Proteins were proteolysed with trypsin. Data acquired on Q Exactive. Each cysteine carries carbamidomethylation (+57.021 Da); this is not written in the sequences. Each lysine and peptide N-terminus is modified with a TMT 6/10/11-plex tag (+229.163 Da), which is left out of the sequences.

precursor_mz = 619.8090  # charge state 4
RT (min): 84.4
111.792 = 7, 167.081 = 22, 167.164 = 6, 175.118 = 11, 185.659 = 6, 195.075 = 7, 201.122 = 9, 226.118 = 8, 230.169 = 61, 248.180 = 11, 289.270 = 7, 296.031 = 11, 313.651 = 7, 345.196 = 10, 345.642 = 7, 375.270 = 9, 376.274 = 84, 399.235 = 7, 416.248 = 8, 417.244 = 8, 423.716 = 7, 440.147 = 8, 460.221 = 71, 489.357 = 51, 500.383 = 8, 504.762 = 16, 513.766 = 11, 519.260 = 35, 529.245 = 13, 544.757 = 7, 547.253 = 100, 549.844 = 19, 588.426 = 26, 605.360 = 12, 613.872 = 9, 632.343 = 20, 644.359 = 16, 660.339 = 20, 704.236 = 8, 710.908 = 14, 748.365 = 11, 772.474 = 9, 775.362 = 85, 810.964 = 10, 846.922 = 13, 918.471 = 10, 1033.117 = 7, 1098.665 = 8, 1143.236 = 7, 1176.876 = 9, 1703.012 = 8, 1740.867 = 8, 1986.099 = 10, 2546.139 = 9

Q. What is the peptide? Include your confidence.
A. DDSLDLS(ph)PQGRLS(ph)DVLK [firm, 99%]

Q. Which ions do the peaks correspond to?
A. b3 547.253 | b5 775.362 | y1 376.274 | b2 460.221 | intact tag 230.169 | y2 489.357 | a3 519.260 | y3 588.426 | b4 660.339 | a4 632.343 | y8-98^2 549.844 | b3-18 529.245 | b1 345.196 | y9-98^2 613.872 | y5-98 772.474 | int. SL 201.122 | int. PQ 226.118

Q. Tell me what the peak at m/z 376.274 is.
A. The ion y1 gives the peak at m/z 376.274; it corresponds to the last residue (K), charge 1+.

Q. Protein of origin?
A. E3 ubiquitin-protein ligase TRIP12 (TRIP12, Q14669), residues 985 to 1001.

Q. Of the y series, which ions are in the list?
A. y1, y2 and y3.